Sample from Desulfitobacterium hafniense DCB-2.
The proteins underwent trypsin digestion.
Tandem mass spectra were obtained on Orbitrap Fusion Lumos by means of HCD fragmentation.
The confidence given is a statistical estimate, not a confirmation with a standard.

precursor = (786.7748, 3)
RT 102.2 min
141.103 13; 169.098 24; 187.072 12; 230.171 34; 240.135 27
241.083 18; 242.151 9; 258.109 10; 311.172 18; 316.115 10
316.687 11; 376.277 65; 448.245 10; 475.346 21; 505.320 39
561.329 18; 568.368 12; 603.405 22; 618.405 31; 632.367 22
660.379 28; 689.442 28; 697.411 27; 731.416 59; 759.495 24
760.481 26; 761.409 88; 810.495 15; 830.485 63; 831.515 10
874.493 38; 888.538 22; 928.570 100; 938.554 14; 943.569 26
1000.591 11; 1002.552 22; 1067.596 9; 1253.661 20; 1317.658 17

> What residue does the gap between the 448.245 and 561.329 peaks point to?
The separation is 113.084, consistent with leucine or isoleucine (L/I) at residue mass 113.084.

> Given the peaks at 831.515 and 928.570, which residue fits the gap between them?
That is a gap of 97.055, so it matches proline (P) (residue mass 97.053).

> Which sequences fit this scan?
(tmt)-AM(ox)LAELQEEGIPAAALEK(tmt)
Confidence: 0.99

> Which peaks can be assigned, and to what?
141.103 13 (internal PA-CO); 169.098 24 (internal PA); 187.072 12 (internal EG); 230.171 34 (cleaved tag); 240.135 27 (internal PAA)
241.083 18 (unassigned); 242.151 9 (internal LQ); 258.109 10 (internal QE); 311.172 18 (internal PAAA); 316.115 10 (internal EEG)
316.687 11 (unassigned); 376.277 65 (y1); 448.245 10 (b2); 475.346 21 (unassigned); 505.320 39 (y2)
561.329 18 (b3); 568.368 12 (b4-CH4SO); 603.405 22 (unassigned); 618.405 31 (y3); 632.367 22 (b4)
660.379 28 (unassigned); 689.442 28 (y4); 697.411 27 (b5-CH4SO); 731.416 59 (unassigned); 759.495 24 (unassigned)
760.481 26 (y5); 761.409 88 (b5); 810.495 15 (b6-CH4SO); 830.485 63 (unassigned); 831.515 10 (y6)
874.493 38 (b6); 888.538 22 (unassigned); 928.570 100 (y7); 938.554 14 (b7-CH4SO); 943.569 26 (unassigned)
1000.591 11 (unassigned); 1002.552 22 (b7); 1067.596 9 (b8-CH4SO); 1253.661 20 (b10-CH4SO); 1317.658 17 (b10)

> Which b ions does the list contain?
b2, b3, b4, b5, b6, b7 and b10.

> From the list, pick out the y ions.
y1, y2, y3, y4, y5, y6 and y7.

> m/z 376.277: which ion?
The annotation at m/z 376.277 is y1, which stands for the last residue (K), charge 1+.

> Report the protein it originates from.
Xanthine dehydrogenase (Dhaf_3138, B8G0A0), residues 312 to 329.